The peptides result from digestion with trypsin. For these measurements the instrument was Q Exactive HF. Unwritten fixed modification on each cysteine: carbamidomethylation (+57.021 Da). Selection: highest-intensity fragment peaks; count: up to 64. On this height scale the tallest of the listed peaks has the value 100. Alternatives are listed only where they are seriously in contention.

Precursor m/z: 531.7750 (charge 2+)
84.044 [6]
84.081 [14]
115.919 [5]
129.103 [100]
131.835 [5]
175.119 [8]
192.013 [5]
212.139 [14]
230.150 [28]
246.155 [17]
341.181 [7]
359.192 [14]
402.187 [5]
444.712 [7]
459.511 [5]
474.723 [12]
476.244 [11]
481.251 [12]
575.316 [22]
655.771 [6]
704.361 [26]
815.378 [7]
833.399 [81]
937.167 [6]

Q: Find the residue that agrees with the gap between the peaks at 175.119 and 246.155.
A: Difference 71.036, in line with alanine (A) (residue mass 71.037).

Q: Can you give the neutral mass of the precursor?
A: 1061.535 Da [(m/z − 1.00728) × 2].

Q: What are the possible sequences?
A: TKEEVTEAR (confidence 99%)

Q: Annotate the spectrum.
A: 84.044 imm E-H2O; 84.081 imm K-NH3; 175.119 y1+; 212.139 b2-H2O+; 230.150 b2+; 246.155 y2+; 341.181 b3-H2O+; 359.192 b3+; 444.712 b8++; 476.244 y4+; 481.251 y8++; 575.316 y5+; 704.361 y6+; 815.378 y7-H2O+; 833.399 y7+

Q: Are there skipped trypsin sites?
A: Missed cleavages: 1; C-terminal to K2.